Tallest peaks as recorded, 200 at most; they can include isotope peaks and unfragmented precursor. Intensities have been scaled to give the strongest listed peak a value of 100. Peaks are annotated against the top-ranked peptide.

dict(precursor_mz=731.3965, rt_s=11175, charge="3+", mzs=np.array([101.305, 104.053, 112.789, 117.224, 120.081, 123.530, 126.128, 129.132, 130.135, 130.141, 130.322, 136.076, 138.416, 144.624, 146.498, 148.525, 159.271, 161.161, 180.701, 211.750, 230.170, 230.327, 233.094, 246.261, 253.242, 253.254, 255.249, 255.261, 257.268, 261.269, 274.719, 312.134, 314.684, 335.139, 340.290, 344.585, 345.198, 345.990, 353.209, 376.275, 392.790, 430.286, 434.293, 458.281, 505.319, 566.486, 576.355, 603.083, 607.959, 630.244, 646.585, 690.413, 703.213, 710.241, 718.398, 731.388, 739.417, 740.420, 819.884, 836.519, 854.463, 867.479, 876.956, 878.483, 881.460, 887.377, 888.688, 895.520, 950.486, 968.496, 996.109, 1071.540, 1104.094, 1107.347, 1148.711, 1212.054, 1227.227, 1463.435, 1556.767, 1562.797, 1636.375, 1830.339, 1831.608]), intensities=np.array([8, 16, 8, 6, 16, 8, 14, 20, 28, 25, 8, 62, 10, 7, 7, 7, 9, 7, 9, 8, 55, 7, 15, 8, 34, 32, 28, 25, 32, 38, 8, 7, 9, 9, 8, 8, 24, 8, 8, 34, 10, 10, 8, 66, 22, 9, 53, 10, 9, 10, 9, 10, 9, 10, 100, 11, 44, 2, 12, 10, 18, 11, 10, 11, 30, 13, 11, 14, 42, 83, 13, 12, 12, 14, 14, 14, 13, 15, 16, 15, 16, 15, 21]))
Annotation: 718.398 (b(4)), 968.496 (b(6)), 458.281 (b(2)), 136.076 (Imm-Y), 230.170 (whole tag), 576.355 (y(3)), 739.417 (y(4)), 950.486 (b(6)-H2O), 376.275 (y(1)), 881.460 (b(5)), 130.135 (reporter ion), 130.141 (reporter ion), 345.198 (b(1)), 505.319 (y(2)), 129.132 (reporter ion), 104.053 (Imm-M), 126.128 (reporter ion), 867.479 (y(5)), 430.286 (a(2)), 740.420 (y(4) M+1)
Call: (tmt)-DLPYYSMILQYAEK(tmt) (secure, 99%)
PTMs: a TMT 6/10/11-plex tag on the N-terminus and a TMT 6/10/11-plex tag on K14
Chemical formula: C97[13C]8H160N18[15N]2O28S
Monoisotopic mass: 2191.1641 Da
Error: +1.6 ppm
Cleavages seen: 10 of 13
Source protein: UDP-glucose:glycoprotein glucosyltransferase (MGAL_10B055210, A0A8B6CEC6)
Location: 6-19
Taxon: Mytilus galloprovincialis

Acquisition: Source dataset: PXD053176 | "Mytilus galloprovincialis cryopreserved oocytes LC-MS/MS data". The sample analysed here came from Mytilus galloprovincialis. The peptides come from proteins digested with trypsin. Spectra were acquired on LTQ Orbitrap Elite.